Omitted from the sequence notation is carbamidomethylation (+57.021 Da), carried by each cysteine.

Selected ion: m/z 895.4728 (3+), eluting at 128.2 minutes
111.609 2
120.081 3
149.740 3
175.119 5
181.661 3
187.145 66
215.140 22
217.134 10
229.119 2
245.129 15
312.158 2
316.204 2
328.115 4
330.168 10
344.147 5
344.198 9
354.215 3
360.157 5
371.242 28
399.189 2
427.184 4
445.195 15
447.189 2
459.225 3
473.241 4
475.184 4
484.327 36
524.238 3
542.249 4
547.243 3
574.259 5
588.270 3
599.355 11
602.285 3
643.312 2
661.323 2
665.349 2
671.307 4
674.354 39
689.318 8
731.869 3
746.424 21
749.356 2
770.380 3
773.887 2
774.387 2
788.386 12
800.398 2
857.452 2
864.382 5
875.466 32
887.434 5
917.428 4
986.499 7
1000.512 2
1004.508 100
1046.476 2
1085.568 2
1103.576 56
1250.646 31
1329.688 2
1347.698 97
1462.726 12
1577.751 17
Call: VVSTAAQLGIPTPGFSSALSYYDALR
Reliability: tentative, 60%
Competing matches: SELPDQLGEGVQIVGVARAMGMRNR as its M+1 isotope [speculative, 10%]
Peak labels for the leading candidate:
ion	m/z
imm F	120.08
y1	175.12
y14^2+	773.89
y14^2+ iso1	774.39
y6	800.40
y7	887.43
y8	1000.51
Further peaks fit a co-eluting peptide: TLDDPFVEEFDLPVR, charge 2, m/z 896.44; its peaks: b2 215.14, b3 330.17, y3 371.24, b4 445.20, y4 484.33, b5 542.25, y5 599.36, b6 689.32, y6 746.42, b7 788.39, y7 875.47, b8 917.43, y8 1004.51, b9 1046.48, y9 1103.58, y10 1250.65, y11 1347.70, y12 1462.73, y13 1577.75

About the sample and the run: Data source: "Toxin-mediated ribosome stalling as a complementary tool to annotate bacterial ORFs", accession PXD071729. The biological source of the sample is Mycobacterium tuberculosis H37Rv. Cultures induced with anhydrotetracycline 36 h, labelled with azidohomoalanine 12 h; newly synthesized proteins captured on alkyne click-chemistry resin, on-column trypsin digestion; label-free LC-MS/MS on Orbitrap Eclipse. Proteolysis was carried out with trypsin. Acquisition instrument: Orbitrap Eclipse.